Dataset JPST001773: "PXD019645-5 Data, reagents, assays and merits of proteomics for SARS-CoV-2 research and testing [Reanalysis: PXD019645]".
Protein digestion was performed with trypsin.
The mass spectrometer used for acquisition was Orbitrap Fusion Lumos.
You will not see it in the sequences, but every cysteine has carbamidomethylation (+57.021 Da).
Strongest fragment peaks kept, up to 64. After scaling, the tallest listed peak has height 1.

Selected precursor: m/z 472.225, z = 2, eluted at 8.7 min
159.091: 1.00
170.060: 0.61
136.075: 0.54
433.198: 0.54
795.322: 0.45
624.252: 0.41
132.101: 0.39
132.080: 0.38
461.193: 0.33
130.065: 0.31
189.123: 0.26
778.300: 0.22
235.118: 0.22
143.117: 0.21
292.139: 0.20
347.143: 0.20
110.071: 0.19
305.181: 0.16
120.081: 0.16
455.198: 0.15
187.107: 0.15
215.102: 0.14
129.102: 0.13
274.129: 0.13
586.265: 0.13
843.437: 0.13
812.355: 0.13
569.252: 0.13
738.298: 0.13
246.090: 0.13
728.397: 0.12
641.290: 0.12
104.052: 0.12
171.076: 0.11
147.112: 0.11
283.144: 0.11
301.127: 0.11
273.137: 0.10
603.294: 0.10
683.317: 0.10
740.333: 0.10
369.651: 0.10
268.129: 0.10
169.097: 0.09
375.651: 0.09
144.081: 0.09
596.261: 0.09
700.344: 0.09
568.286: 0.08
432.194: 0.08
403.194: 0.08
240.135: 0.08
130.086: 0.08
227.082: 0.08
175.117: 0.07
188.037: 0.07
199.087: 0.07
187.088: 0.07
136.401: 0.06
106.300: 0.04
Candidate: WGPHYNGL
Confidence: 0.98
PTMs: none
Chemical formula: C45H58N12O11
Calculated mass: 942.4348 Da
Explained intensity: 36%
Bond coverage: 5 of 7
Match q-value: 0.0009
Measured neutral mass: 942.435 Da
Residues the ladder does not order: W1-G2, H4-Y5
Fragment annotation: 159.09 [Imm-W], 136.08 [Imm-Y], 795.32 [b7-17], 132.10 [y1], 189.12 [y2], 110.07 [Imm-H], 586.27 [y5-17], 812.36 [b7], 569.25 [int(PHYNG)], 738.30 [b6-17], 641.29 [b5], 603.29 [y5], 683.32 [y6-17], 740.33 [y7-17], 369.65 [b6-17^2], 700.34 [y6]